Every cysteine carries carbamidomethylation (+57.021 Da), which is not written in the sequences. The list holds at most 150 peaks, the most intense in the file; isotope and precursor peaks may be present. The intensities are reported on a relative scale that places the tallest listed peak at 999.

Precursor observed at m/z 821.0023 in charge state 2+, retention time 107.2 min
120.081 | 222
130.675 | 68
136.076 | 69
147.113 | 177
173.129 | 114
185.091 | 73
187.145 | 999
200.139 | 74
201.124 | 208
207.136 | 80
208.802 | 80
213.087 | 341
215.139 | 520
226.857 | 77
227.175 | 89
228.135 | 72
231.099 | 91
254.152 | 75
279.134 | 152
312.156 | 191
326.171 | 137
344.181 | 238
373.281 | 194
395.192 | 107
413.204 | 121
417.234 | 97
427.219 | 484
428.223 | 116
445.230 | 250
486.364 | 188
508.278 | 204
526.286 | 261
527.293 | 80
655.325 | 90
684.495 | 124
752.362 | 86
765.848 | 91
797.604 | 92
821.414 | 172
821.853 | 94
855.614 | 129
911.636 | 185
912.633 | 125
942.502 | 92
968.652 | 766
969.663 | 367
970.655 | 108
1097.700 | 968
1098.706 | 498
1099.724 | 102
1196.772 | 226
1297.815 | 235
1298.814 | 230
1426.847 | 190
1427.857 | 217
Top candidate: TIETVEGGGIVVILLK (fairly high)
Modified residues: none
Chemical formula: C75H133N17O23
Matched intensity: 78%
Cleavages seen: 10 of 15
Source protein: RNA cytidine acetyltransferase (KRE33, P53914)
Species: Saccharomyces cerevisiae
Observed mass: 1639.990 Da
Order not shown by the fragments: T1-I2, G8-I10
Fragment annotation: 187.15 = a_2 | 1097.70 = y_11 | 968.65 = y_10 | 215.14 = b_2 | 1098.71 = y_11 isotope | 427.22 = b_4-H2O | 969.66 = y_10 isotope | 213.09 = int(ET-H2O) | 526.29 = b_5-H2O | 445.23 = b_4 | 344.18 = b_3 | 1297.82 = y_13 | 1298.81 = y_13 isotope | 1196.77 = y_12 | 1427.86 = y_14 isotope | 201.12 = int(TV) | 373.28 = y_3 | 1426.85 = y_14 | 486.36 = y_4 | 911.64 = y_9 | 147.11 = y_1 | 326.17 = b_3-H2O | 912.63 = y_9 isotope | 684.50 = y_6 | 428.22 = b_4-H2O isotope | 173.13 = int(TV-CO) | 417.23 = a_4 | 231.10 = int(ET) | 655.33 = b_6-H2O | 227.18 = int(IL) | 527.29 = b_5-H2O isotope | 228.14 = int(GGI)

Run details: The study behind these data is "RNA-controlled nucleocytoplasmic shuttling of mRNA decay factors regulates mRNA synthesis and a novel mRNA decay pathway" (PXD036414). Species of origin: Saccharomyces cerevisiae. The sample: treatment: anti-FLAG pull-down (bait Xrn1-FLAG); extract: SDS-PAGE in-gel tryptic digest. Protease: trypsin. Recorded with HCD fragmentation (instrument: Q Exactive).